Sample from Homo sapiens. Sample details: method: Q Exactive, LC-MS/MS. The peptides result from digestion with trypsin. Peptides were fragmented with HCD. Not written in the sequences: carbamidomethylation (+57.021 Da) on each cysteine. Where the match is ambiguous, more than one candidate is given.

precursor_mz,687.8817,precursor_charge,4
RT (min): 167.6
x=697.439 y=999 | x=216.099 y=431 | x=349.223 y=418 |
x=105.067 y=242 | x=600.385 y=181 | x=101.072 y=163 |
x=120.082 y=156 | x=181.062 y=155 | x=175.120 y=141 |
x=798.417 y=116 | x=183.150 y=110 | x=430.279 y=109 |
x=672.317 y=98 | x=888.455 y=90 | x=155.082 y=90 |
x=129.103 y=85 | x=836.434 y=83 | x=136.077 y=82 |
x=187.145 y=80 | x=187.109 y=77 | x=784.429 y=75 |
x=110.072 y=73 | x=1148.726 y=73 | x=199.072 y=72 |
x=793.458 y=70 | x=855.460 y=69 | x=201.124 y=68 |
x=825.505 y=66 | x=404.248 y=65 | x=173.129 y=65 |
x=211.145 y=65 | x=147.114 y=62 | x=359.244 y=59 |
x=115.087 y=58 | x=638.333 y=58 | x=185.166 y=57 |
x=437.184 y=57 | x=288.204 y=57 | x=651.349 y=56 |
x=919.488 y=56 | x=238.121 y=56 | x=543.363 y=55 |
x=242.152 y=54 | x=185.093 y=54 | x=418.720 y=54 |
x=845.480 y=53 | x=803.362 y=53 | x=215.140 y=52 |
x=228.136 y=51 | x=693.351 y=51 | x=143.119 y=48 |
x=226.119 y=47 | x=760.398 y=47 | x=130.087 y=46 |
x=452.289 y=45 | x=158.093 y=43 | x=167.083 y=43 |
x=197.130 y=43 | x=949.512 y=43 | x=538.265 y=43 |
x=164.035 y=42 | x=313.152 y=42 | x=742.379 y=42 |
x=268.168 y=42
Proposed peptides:
- SQPSAGPQLNALPDHSPLLQPGLAALR: probable, 90%
Modified residues: none
Chemical formula: C121H198N36O37
Calculated monoisotopic mass: 2747.4719 Da
Matched intensity: 57%
Protein: Alpha-tocopherol transfer protein (TTPA, P49638)
Protein's organism: Homo sapiens
Measured neutral mass: 2747.498 Da
Annotated peaks:
- 175.120: y1
- 288.204: y2
- 359.244: y3
- 430.279: y4
- 543.363: y5
- 600.385: y6
- 697.439: y7
- 349.223: y7^2
- 825.505: y8
- 1148.726: y11
- 216.099: b2
- 313.152: b3
- 158.093: y1-17
- 199.072: b2-17
- 155.082: GP internal
- 167.083: PS-18 internal
- 183.150: LP-28 internal
- 185.093: PS internal
- 211.145: LP internal
- 226.119: QP internal
- 228.136: LN internal
- 242.152: QL internal
- 268.168: PGL internal
- 452.289: PLLQ internal
- 538.265: PSAGPQ internal
- 101.072: Q immonium
- 110.072: H immonium